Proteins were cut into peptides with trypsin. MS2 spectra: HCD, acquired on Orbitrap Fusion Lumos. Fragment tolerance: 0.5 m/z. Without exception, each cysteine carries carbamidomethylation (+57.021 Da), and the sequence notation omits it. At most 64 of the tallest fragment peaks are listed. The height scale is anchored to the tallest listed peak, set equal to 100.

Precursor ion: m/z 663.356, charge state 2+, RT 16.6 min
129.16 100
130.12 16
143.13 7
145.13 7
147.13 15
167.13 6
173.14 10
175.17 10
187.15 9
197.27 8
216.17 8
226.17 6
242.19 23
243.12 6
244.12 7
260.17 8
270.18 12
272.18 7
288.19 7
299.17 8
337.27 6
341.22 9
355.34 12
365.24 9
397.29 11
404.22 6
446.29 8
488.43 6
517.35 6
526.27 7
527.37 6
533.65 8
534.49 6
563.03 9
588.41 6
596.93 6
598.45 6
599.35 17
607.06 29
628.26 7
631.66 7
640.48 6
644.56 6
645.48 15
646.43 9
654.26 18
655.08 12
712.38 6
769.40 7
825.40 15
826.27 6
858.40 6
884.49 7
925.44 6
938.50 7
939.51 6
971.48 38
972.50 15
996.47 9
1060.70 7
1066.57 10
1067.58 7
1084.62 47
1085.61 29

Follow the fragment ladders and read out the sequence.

Precursor (2+) at m/z 663.356: neutral mass 1324.697 Da.

We read the y series from the C-terminus, starting from water plus a proton (19.018):
y1 147.13: +128.11 = K/Q
y2 260.17: +113.04 = L/I
y3 397.29: +137.12 = H
y4 526.27: +128.98 = E
y5 640.48: +114.21 = N
y6 769.40: +128.92 = E
y7 884.49: +115.09 = D
y8 971.48: +86.99 = S
y9 1084.62: +113.14 = L/I
MH+ - last y ion: 241.08 = a gap that may be K/Q + L/I (this step gives no order)

The b series goes from the N-terminus, and its starting value is a proton (1.007):
b2 242.19: +241.18 = a gap that may be K/Q + L/I (this step gives no order)
b3 355.34: +113.15 = L/I
b ion 1066.57: +711.23 = a gap of unknown composition
Going from the last b ion to the whole peptide (MH+ minus water): 241.12 = a gap that may be K/Q + L/I (this step gives no order)

From these steps alone: [241.18 Da]LSDENEHL(K/Q). L = Leu or Ile.

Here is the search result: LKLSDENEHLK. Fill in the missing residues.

241.18 = LK (calculated 241.179)
Total: 1324.699 Da calculated, 1324.697 Da from the precursor.

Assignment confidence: 99%
Interpreted peaks: 147.13 -> y1, 260.17 -> y2, 397.29 -> y3, 526.27 -> y4, 640.48 -> y5, 769.40 -> y6, 884.49 -> y7, 971.48 -> y8, 1084.62 -> y9, 607.06 -> y10(2+), 242.19 -> b2, 355.34 -> b3, 1066.57 -> b9, 129.16 -> y1-18, 337.27 -> b3-18, 654.26 -> parent-18(2+), 972.50 -> y8+i, 1085.61 -> y9+i